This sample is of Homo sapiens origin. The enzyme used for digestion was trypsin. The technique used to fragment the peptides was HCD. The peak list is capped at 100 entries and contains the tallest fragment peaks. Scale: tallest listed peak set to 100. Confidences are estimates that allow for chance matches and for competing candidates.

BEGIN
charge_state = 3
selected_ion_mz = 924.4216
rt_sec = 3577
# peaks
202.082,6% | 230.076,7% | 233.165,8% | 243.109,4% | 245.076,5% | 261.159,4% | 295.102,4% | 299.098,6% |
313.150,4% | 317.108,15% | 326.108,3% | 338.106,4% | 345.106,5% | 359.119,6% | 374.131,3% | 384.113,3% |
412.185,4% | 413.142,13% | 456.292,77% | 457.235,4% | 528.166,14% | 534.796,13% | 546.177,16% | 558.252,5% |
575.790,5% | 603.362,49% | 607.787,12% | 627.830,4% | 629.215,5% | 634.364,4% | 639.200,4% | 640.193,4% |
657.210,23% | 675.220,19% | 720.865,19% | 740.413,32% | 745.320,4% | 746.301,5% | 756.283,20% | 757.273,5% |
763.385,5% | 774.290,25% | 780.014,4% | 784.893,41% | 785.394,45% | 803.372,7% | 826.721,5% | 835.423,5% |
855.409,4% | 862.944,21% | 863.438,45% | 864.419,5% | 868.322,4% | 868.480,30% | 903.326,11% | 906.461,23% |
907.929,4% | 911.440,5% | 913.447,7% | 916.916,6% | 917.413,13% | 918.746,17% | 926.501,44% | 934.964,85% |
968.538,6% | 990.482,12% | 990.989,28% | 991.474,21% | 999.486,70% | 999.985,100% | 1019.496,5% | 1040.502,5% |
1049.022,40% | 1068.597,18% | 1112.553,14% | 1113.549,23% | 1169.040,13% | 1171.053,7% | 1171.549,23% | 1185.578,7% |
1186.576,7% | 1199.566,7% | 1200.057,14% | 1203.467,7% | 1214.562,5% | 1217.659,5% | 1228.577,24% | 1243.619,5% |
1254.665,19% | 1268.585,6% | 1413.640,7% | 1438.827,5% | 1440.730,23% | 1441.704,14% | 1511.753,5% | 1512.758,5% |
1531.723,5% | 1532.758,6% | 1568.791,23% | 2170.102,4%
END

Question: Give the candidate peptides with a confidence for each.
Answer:
#1 SGGDGGDEVEGSGVGAGEGETVQHFPLAR - very high

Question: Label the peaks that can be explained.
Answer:
202.082 → b3
230.076 → int GGD
245.076 → int DE
299.098 → b4-18
317.108 → b4
345.106 → int DGGD
359.119 → int GGDE
374.131 → b5
413.142 → b6-18
456.292 → y4
528.166 → b7-18
534.796 → y9^2
546.177 → b7
603.362 → y5
627.830 → y11^2
657.210 → b8-18
675.220 → b8
720.865 → y13^2
740.413 → y6
756.283 → b9-18
774.290 → b9
784.893 → y15^2
785.394 → y15^2+i
862.944 → y17^2
868.480 → y7
903.326 → b10
906.461 → y18^2
918.746 → prec-17^3
934.964 → y19^2
990.482 → y20-18^2
990.989 → y20-17^2
999.486 → y20^2
999.985 → y20^2+i
1040.502 → y21-17^2
1049.022 → y21^2
1068.597 → y9
1113.549 → y22^2
1171.053 → y23^2
1199.566 → y24^2
1200.057 → y24^2+i
1203.467 → b14
1254.665 → y11
1440.730 → y13
1511.753 → y14
1512.758 → y14+i
1568.791 → y15